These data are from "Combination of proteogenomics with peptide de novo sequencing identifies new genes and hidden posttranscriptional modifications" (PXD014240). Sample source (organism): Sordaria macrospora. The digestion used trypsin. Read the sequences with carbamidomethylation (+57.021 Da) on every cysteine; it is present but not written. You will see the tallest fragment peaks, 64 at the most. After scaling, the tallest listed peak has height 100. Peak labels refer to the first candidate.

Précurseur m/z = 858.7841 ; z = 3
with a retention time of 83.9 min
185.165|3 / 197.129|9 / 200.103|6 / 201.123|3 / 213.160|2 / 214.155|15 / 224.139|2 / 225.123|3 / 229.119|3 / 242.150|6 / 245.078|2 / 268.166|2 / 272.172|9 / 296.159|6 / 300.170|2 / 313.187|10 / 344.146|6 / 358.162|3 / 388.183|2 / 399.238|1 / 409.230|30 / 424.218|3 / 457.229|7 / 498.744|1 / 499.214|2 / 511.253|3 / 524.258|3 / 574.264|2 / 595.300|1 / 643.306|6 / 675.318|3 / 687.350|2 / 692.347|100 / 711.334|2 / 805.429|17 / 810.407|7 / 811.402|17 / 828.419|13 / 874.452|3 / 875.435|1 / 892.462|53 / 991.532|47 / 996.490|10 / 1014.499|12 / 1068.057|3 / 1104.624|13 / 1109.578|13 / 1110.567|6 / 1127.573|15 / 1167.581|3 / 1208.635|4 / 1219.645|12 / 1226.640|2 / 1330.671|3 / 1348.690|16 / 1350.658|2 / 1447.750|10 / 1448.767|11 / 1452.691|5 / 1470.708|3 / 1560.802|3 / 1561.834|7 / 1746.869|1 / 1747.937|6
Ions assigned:
272.172	y2 +PR
409.230	y3 +H
524.258	y4 +D
595.300	y5 +A
692.347	y6 +P
805.429	y7 +L
892.462	y8 +S
991.532	y9 +V
1104.624	y10 +I
1219.645	y11 +D
1348.690	y12 +E
1447.750	y13 +V
242.150	b2 +QL
313.187	b3 +A
828.419	b8
1014.499	b9 +W
1127.573	b10 +L
1226.640	b11 +V
1470.708	b13 +ED
675.318	y6-NH3
874.452	y8-H2O
875.435	y8-NH3
1330.671	y12-H2O
224.139	b2-H2O
225.123	b2-NH3
296.159	b3-NH3
424.218	b4-NH3
511.253	b5-NH3
711.334	b7-H2O
810.407	b8-H2O
811.402	b8-NH3
996.490	b9-H2O
1109.578	b10-H2O
1110.567	b10-NH3
1208.635	b11-H2O
214.155	a2
185.165	internal LV-CO
200.103	internal AQ
201.123	internal SL
213.160	internal LV
229.119	internal VE
245.078	internal ED
300.170	internal WL
344.146	internal VED
358.162	internal EDI
388.183	internal SSNV
399.238	internal VWL
457.229	internal LVED
Putative peptide: QLAQSSNVWLVEDIVSLPADHPR
Probability correct: 0.99
Chemical formula: C114H180N32O36
Precursor error: +2.6 ppm
Intensity explained: 89%
Bond coverage: 16 of 22
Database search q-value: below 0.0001
Protein: Dolichyl-phosphate-mannose--protein mannosyltransferase (SMACR_08483, A0A8S8ZXY6)
Position in protein: 508-530
Species: Sordaria macrospora
Stretches of unproven order: Q1-L2, Q4-V8, P22-R23